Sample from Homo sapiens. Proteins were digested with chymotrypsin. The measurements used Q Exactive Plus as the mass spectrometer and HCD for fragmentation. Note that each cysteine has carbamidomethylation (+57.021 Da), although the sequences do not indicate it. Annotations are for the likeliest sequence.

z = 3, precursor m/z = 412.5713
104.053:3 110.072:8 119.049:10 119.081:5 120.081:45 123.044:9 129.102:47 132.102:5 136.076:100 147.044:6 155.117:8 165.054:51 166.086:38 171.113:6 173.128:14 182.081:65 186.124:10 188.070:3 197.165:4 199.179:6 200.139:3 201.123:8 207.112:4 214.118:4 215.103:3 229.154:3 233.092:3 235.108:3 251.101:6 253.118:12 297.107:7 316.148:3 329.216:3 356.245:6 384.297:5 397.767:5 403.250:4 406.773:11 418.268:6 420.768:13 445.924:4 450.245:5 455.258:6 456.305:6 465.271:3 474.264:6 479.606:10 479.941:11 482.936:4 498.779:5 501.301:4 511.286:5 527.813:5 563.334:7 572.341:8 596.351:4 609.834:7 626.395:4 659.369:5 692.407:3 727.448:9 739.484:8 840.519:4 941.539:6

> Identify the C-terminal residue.
The residue is tyrosine (Y).

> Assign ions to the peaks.
ion	m/z
y1 +Y	182.081
y2 +D	297.107
b2 +IG	171.113
b7	739.484
b8 +T	840.519
b8++	420.768
b10++ +VD	527.813
int. TVD	316.148
immonium Y	136.076

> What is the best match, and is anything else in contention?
{"IGKKVNVTVDY": 0.99}

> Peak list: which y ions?
y1 and y2.

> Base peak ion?
At m/z 136.076: immonium Y, corresponding to the immonium ion of tyrosine.

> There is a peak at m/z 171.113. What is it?
The signal at m/z 171.113 is annotated b2: the first 2 residues (IG), charge 1+.